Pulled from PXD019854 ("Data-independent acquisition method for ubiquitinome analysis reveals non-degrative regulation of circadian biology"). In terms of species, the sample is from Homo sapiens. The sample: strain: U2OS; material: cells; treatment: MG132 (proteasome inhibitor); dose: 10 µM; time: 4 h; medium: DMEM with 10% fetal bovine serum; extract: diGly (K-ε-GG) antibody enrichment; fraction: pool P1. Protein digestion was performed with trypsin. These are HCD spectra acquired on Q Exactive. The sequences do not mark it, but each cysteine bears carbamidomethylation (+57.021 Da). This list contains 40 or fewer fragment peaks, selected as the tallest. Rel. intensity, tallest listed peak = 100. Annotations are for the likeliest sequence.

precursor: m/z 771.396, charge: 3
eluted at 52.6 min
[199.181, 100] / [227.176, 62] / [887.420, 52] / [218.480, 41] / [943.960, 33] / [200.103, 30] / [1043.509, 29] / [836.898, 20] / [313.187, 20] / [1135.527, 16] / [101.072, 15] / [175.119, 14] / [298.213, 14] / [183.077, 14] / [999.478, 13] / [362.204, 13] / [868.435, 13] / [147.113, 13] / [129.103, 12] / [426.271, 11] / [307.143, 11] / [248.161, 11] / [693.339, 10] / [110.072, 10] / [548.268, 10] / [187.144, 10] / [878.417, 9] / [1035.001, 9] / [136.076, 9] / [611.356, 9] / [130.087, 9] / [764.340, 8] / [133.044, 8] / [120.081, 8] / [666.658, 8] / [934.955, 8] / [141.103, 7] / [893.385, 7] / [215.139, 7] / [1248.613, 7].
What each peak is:
147.113	y1
248.161	y2
362.204	y3
548.268	y5
764.340	y7
893.385	y8
1135.527	y9
1248.613	y10
693.339	y11++
836.898	y14++
887.420	y15++
943.960	y16++
1043.509	y18++
227.176	b2
298.213	b3
426.271	b4
129.103	y1-H2O
130.087	y1-NH3
878.417	y15-H2O++
934.955	y16-H2O++
999.478	y17-NH3++
1035.001	y18-NH3++
199.181	a2
187.144	int(IT-CO)
200.103	int(AQ)
215.139	int(IT)
313.187	int(LAQ)
101.072	Q immonium
110.072	H immonium
Leading candidate: ILAQITGTEHLK[GG]ESEADNTK 99%
Modifications: a diglycine remnant of ubiquitin on K12 | Elemental formula: C97H162N28O37 | Calculated monoisotopic mass: 2311.1656 Da | Matched intensity: 80% | Backbone bonds with an ion: 14 of 19 | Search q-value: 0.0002 | Species: Homo sapiens | Neutral mass: 2311.166 Da